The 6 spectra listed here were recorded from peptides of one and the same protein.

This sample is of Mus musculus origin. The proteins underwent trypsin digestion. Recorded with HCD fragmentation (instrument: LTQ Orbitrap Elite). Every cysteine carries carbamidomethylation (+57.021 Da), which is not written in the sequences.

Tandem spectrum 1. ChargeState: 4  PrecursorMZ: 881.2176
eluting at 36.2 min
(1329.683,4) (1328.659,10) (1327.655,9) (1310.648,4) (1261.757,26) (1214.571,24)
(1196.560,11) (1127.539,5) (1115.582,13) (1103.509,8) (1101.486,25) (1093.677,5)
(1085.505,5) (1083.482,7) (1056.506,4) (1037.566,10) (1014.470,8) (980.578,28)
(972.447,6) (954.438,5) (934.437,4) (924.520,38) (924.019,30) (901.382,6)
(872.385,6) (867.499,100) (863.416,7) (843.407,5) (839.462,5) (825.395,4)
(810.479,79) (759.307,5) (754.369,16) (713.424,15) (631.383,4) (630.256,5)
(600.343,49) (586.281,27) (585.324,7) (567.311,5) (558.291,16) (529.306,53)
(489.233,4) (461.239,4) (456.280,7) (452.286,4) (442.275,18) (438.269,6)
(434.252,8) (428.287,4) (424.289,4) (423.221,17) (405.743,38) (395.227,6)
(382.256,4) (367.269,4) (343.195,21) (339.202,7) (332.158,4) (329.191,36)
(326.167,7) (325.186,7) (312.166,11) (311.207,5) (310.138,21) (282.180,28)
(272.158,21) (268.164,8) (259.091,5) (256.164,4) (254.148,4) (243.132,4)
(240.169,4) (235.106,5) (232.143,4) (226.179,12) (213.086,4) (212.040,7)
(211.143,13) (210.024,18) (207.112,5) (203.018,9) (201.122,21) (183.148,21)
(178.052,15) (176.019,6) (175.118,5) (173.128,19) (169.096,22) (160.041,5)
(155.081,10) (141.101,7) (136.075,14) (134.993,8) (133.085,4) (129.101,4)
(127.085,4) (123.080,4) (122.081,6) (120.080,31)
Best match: SLAALEEEEELIFSNPPDLYPALLGPLASLPGR
Probability: 99%
Lower-ranked matches: n/a
Explained peaks: 867.499: y9, 810.479: y8, 529.306: y5, 600.343: y6, 405.743: y8 2+, 924.520: y18 2+ M+1, 329.191: y3, 120.080: imm F, 924.019: y18 2+, 980.578: y10, 282.180: internal PAL, 586.281: internal PPDLY, 1261.757: y13, 1101.486: b10, 1214.571: b11, 169.096: internal PA, 201.122: b2, 272.158: b3, 343.195: b4, 310.138: internal PPD, 183.148: internal PL-CO, 173.128: a2, 442.275: y4, 423.221: internal PPDL, 713.424: y7, 136.075: imm Y, 211.143: internal PL, 1196.560: b11-H2O, 312.166: y3-NH3, 155.081: internal GP, 1328.659: b12 M+1, 1327.655: b12, 434.252: y9 2+, 268.164: internal LGP, 339.202: internal GPLA, 1083.482: b10-H2O, 325.186: b4-H2O, 326.167: internal PDL, 141.101: internal PA-CO, 585.324: b6, 456.280: b5, 972.447: b9, 438.269: b5-H2O, 259.091: internal EE, 175.118: y1, 207.112: internal FS-CO, 235.106: internal FS, 567.311: b6-H2O, 843.407: b8, 954.438: b9-H2O, 127.085: internal GP-CO, 631.383: y13 2+, 825.395: b8-H2O, 428.287: a5, 213.086: internal PD, 332.158: internal YPA, 452.286: internal PALLG, 254.148: b3-H2O, 489.233: internal PDLY, 243.132: internal LE, 256.164: internal LAA

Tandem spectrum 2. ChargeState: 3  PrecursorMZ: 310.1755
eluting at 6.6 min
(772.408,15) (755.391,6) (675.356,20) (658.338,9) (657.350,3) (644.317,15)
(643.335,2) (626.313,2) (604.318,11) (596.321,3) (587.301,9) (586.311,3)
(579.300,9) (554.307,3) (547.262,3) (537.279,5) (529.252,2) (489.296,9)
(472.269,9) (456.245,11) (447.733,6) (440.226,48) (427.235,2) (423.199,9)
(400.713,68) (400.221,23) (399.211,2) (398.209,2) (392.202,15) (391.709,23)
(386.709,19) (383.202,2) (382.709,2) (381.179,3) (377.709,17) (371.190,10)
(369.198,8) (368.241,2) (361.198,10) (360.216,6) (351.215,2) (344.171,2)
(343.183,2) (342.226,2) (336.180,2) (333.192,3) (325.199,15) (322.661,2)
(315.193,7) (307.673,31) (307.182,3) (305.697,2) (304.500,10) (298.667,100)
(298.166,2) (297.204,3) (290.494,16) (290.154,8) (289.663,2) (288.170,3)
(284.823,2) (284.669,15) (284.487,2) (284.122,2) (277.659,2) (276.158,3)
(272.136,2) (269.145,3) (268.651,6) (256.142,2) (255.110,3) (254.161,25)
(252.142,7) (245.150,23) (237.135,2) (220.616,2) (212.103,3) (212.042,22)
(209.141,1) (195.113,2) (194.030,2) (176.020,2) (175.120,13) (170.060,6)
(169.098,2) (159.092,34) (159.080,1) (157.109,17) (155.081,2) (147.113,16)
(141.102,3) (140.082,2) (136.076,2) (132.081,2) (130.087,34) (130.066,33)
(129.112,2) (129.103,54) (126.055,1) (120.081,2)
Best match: RPADRWK
Probability: 99%
Lower-ranked matches: n/a
Explained peaks: 298.667: b5 2+, 129.103: y1-H2O, 440.226: b4, 130.087: y1-NH3, 159.092: imm W, 254.161: b2, 391.709: b6 2+, 245.150: y3 2+, 675.356: y5, 386.709: y6 2+, 377.709: y6-H2O 2+, 147.113: y1, 325.199: b3, 772.408: y6, 604.318: y4, 304.500: p-NH3 3+, 472.269: y3-NH3, 423.199: b4-NH3, 579.300: b5-NH3, 658.338: y5-NH3, 587.301: y4-NH3, 489.296: y3, 290.154: b5-NH3 2+, 755.391: y6-NH3, 657.350: y5-H2O, 212.103: b4-NH3 2+, 333.192: y2, 586.311: y4-H2O, 141.102: internal PA-CO, 297.204: a3, 596.321: b5, 129.112: a1, 289.663: b5-H2O 2+, 237.135: b2-NH3, 272.136: internal DR, 220.616: b4 2+, 529.252: internal ADRW, 284.122: internal PAD, 169.098: internal PA

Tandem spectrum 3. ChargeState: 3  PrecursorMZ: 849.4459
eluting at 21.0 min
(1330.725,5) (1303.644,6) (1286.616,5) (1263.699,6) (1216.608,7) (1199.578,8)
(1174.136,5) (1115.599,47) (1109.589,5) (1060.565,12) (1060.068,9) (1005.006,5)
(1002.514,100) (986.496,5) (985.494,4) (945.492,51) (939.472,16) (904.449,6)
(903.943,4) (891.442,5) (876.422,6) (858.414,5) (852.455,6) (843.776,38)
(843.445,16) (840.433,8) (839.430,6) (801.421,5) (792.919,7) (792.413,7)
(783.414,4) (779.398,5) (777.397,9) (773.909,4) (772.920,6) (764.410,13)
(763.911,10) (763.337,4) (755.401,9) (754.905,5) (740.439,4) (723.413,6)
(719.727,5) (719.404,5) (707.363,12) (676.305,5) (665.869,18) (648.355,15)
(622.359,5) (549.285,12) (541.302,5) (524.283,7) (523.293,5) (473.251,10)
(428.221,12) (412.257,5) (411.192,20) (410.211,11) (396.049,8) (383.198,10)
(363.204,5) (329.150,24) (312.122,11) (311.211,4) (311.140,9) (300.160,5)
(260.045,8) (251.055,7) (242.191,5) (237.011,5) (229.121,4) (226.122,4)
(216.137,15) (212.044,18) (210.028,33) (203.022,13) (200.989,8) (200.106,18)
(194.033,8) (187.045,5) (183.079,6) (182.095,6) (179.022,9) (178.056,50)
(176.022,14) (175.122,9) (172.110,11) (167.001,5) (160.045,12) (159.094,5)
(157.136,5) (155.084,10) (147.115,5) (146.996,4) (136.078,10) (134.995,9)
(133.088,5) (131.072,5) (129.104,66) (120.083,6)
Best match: QAEVLKAEMTDSKLGPAEVWTSR
Probability: 90%
Lower-ranked matches: n/a
Explained peaks: 1002.514: y9, 945.492: y8, 1115.599: y10, 843.776: p-NH3 3+, 329.150: b3, 411.192: b4-NH3, 200.106: b2, 665.869: y12 2+, 843.445: p-H2O 3+, 939.472: y17 2+, 216.137: internal SK, 648.355: y5, 764.410: b14-NH3 2+, 1060.565: y19 2+ M+1, 549.285: y4, 428.221: b4, 707.363: b13-H2O 2+, 410.211: b4-H2O, 172.110: a2, 312.122: b3-NH3, 763.911: b14-H2O 2+, 155.084: internal GP, 473.251: y8 2+, 777.397: y6, 311.140: b3-H2O, 175.122: y1, 1060.068: y19 2+, 1199.578: b11-NH3, 524.283: b5-NH3, 792.919: b15-NH3 2+, 1216.608: b11, 792.413: b15-H2O 2+, 182.095: b2-H2O, 183.079: b2-NH3, 839.430: y15 2+, 723.413: b7-NH3, 772.920: b14 2+, 1303.644: b12, 904.449: y16 2+ M+1, 852.455: b8-NH3, 242.191: internal LK, 159.094: imm W, 300.160: internal AEV, 363.204: y3, 1330.725: y12, 523.293: b5-H2O, 541.302: b5, 1109.589: y20 2+, 1286.616: b12-NH3, 801.421: b15 2+, 622.359: y11 2+, 229.121: internal EV, 226.122: internal GPA, 985.494: y9-NH3, 903.943: y16 2+, 773.909: y14 2+, 740.439: b7

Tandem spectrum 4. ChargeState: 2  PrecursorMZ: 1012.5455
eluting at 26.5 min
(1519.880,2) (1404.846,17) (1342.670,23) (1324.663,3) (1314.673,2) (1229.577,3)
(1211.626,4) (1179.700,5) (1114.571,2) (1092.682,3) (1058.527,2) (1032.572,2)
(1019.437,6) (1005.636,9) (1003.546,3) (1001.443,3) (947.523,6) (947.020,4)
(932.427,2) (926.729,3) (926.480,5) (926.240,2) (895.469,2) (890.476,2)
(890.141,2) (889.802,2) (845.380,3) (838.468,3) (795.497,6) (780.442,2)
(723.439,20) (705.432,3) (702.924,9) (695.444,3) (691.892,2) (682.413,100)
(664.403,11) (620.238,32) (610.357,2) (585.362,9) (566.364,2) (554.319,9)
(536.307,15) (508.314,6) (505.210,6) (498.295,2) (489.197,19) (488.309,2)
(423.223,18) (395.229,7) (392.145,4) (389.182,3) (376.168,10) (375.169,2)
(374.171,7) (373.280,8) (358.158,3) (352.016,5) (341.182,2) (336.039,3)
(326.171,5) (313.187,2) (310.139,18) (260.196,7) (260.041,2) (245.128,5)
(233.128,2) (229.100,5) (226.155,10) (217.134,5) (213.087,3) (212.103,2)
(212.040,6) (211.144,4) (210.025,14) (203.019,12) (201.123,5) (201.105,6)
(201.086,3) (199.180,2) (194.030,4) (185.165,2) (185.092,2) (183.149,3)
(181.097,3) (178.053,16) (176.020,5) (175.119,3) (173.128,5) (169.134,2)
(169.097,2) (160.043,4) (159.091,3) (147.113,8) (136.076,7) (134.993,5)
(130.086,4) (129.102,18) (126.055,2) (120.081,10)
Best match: MPFEDPKSSPLLPPDLLK
Probability: 99%
Lower-ranked matches: n/a
Explained peaks: 682.413: y6, 620.238: b5, 1342.670: b12, 489.197: internal PFED, 129.102: y1-H2O, 423.223: internal LPPD, 310.139: internal PPD, 1404.846: y13, 536.307: internal PPDLL, 664.403: y6-H2O, 120.081: imm F, 376.168: b3, 226.155: internal PK, 585.362: y5, 702.924: y13 2+, 1005.636: y9, 147.113: y1, 373.280: y3, 374.171: internal PFE, 260.196: y2, 505.210: b4, 1019.437: b9, 795.497: y7, 201.105: a2, 947.523: y17 2+ M+1, 245.128: internal PF, 217.134: internal PF-CO, 1179.700: y11, 326.171: internal PDL, 229.100: b2, 947.020: y17 2+, 130.086: y1-NH3, 211.144: internal PL, 392.145: internal FED, 358.158: b3-H2O, 1229.577: b11, 213.087: internal DP, 845.380: b7, 183.149: internal PL-CO, 1324.663: b12-H2O, 1003.546: p-H2O 2+, 1001.443: b9-H2O, 1314.673: a12, 185.092: internal SP, 932.427: b8, 610.357: internal PKSSPL, 341.182: internal DPK, 488.309: y4, 1519.880: y14, 313.187: internal PKS

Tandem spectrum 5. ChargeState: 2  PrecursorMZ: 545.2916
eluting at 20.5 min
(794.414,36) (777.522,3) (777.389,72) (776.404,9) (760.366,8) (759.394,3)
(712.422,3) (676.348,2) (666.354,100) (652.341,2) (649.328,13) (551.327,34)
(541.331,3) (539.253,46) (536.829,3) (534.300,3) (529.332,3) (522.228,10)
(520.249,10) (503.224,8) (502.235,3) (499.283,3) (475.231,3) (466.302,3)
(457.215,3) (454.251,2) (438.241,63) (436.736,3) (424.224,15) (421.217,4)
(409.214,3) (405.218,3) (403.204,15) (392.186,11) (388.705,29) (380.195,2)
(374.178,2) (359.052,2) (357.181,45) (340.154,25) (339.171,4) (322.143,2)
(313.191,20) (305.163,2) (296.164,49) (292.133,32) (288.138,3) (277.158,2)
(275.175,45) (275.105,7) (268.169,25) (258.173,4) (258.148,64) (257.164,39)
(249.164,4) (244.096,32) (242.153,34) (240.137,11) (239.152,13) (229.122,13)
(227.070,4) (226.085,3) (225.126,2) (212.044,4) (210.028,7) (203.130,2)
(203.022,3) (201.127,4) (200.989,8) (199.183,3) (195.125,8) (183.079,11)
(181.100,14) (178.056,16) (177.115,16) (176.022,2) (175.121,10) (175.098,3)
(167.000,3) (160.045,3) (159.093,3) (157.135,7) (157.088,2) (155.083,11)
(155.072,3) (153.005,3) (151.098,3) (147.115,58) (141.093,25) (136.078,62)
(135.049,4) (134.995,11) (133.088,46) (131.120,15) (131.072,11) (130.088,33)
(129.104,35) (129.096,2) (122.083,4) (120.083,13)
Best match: [-17.0265]-QALQDLYQK
Probability: 90%
Lower-ranked matches: n/a
Explained peaks: 666.354: y5, 777.389: y6-NH3, 258.148: y2-NH3, 438.241: y3, 136.078: imm Y, 147.115: y1, 296.164: b3, 539.253: b5, 357.181: internal LQD, 275.175: y2, 257.164: y2-H2O, 794.414: y6, 129.104: y1-H2O, 242.153: internal LQ, 551.327: y4, 130.088: y1-NH3, 244.096: internal QD, 292.133: internal YQ, 388.705: y6-H2O 2+, 268.169: a3, 313.191: internal ALQ, 424.224: b4, 649.328: y5-NH3, 229.122: internal DL, 392.186: internal DLY, 183.079: b2, 155.083: a2, 522.228: b5-NH3, 520.249: internal QDLY, 776.404: y6-H2O, 201.127: internal DL-CO, 249.164: internal LY-CO, 421.217: y3-NH3, 534.300: y4-NH3, 405.218: internal LYQ, 652.341: b6, 277.158: internal LY, 454.251: y7 2+

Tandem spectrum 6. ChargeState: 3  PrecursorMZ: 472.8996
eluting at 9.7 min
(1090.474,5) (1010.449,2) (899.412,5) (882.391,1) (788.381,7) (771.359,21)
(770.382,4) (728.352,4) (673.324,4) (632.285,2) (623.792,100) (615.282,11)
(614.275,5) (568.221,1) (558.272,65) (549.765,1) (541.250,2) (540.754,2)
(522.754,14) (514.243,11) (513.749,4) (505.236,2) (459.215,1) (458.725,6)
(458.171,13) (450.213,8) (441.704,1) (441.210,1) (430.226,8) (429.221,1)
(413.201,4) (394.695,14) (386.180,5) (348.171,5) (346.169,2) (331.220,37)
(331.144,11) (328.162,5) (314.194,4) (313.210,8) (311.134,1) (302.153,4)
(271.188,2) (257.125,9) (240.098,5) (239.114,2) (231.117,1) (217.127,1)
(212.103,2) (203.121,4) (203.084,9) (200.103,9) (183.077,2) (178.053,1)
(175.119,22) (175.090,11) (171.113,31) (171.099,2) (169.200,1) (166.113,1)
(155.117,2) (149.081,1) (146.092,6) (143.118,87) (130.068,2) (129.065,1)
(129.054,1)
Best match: AVMAQQPNMDRR
Probability: 99%
Lower-ranked matches: n/a
Explained peaks: 623.792: y10 2+, 143.118: a2, 558.272: y9 2+, 331.220: y2, 171.113: b2, 175.119: y1, 771.359: y6-NH3, 394.695: y6 2+, 522.754: y8 2+, 458.171: internal PNMD, 615.282: y10-NH3 2+, 514.243: y8-NH3 2+, 331.144: internal MAQ, 175.090: internal MA-CO, 257.125: internal QQ, 203.084: internal MA, 200.103: internal AQ, 313.210: y2-H2O, 450.213: y7-NH3 2+, 788.381: y6, 458.725: y7 2+, 899.412: y7-NH3, 328.162: internal AQQ, 614.275: internal PNMDR, 386.180: y6-NH3 2+, 314.194: y2-NH3, 513.749: y8-H2O 2+, 203.121: internal VM-CO, 673.324: y11 2+, 302.153: b3, 212.103: internal PN, 346.169: y5 2+, 549.765: y9-NH3 2+, 166.113: y2 2+, 429.221: y3-NH3, 231.117: internal VM

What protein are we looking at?
Nonsense-mediated mRNA decay factor SMG7 (Smg7, Q5RJH6).

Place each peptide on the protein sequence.
QAEVLKAEMTDSKLGPAEVWTSR (11-33), QALQDLYQK (34-42), AVMAQQPNMDRR (833-844), MPFEDPKSSPLLPPDLLK (862-879), SLAALEEEEELIFSNPPDLYPALLGPLASLPGR (880-912), RPADRWK (1042-1048).

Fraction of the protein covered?
Coverage 9% (102/1138 residues).